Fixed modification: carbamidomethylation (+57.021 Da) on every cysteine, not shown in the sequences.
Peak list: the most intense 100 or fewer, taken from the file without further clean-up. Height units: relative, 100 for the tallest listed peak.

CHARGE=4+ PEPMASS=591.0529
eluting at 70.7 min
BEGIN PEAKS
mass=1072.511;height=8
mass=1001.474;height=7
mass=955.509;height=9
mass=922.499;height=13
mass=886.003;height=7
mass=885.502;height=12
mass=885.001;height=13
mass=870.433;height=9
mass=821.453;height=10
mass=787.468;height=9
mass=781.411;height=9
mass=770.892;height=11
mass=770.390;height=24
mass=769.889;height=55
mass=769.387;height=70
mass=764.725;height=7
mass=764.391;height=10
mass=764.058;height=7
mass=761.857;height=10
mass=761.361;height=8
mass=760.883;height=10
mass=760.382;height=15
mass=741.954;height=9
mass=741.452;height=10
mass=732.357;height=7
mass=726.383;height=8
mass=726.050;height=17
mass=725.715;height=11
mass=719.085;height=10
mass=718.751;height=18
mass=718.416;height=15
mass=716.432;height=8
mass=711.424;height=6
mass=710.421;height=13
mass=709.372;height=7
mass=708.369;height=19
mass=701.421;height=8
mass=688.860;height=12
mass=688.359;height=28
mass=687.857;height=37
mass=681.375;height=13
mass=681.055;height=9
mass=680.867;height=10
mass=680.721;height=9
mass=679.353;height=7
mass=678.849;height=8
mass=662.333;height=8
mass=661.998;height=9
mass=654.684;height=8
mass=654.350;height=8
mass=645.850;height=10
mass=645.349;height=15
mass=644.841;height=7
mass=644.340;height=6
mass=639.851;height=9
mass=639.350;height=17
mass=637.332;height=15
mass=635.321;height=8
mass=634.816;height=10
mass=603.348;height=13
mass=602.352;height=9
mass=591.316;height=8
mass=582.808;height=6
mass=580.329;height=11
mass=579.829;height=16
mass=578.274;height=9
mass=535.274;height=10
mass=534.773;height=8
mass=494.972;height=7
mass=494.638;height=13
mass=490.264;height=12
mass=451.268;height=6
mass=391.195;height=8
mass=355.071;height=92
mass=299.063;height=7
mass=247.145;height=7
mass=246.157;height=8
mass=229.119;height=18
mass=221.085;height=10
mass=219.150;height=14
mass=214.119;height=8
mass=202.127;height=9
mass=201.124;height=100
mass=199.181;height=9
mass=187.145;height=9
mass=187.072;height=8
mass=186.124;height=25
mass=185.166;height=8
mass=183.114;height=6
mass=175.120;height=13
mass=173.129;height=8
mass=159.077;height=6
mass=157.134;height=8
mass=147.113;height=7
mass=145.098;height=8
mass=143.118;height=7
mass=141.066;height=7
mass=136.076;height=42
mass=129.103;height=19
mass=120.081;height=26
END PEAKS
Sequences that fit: {"ADDVLREAMAMGADKAILVTDR": 0.90}
Formula: C98H169N29O34S2; Monoisotopic mass: 2360.1828 Da; Error: -0.1 ppm; Intensity explained: 18%; Cleavages seen: 13 of 21; Precursor neutral mass: 2360.182 Da; Order taken from the database: D3-V4, L5-A8, G12-K15, T20-D21
Peak labels:
  159.077 a2
  175.120 y1
  187.072 b2
  391.195 y3
  490.264 y4
  579.829 y11++
  580.329 y11++ 13C
  603.348 y5
  645.349 y12++
  645.850 y12++ 13C
  654.350 y18+++
  654.684 y18+++ 13C
  680.867 y13++
  681.375 y13++ 13C
  716.432 y6
  725.715 y20+++
  726.050 y20+++ 13C
  726.383 y20+++ 13C2
  764.058 y21+++
  764.391 y21+++ 13C
  764.725 y21+++ 13C2
  787.468 y7
  870.433 b8
  1001.474 b9
  1072.511 b10

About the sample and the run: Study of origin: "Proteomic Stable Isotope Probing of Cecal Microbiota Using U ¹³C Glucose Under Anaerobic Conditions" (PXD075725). The protein sample was treated with trypsin for digestion. Peptides were fragmented with HCD and the spectra were recorded on Orbitrap Fusion Lumos.